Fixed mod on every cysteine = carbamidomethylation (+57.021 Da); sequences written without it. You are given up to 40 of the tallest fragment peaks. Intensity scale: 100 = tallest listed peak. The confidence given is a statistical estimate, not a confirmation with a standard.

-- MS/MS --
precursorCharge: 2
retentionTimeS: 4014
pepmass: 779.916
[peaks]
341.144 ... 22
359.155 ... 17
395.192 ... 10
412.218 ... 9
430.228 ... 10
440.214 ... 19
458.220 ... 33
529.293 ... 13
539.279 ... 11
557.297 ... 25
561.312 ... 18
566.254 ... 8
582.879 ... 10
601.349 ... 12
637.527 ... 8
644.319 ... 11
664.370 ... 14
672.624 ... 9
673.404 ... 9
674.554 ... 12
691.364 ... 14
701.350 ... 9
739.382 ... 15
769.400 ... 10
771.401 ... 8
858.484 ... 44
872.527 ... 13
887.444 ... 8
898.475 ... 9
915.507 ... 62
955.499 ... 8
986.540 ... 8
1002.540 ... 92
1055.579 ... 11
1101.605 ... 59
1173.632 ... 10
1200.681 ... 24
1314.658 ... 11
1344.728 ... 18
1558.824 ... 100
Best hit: VDGSVVSGPSLSDLVK - good
Mods: none | Molecular formula: C67H115N17O25 | Calculated mass: 1557.8250 Da | Bonds covered: 7 of 15
Ion assignments:
1558.82  precursor
1002.54  y10
915.51  y9
1101.61  y11
858.48  y8
458.22  b5
557.30  b6
1200.68  y12
341.14  b4-H2O
440.21  b5-H2O
1344.73  y14
561.31  y5
359.16  b4
529.29  a6
644.32  b7
539.28  b6-H2O
430.23  a5
701.35  b8
898.48  y9-NH3
771.40  precursor-NH3^2

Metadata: The digestion used trypsin. MS instrument: timsTOF Pro.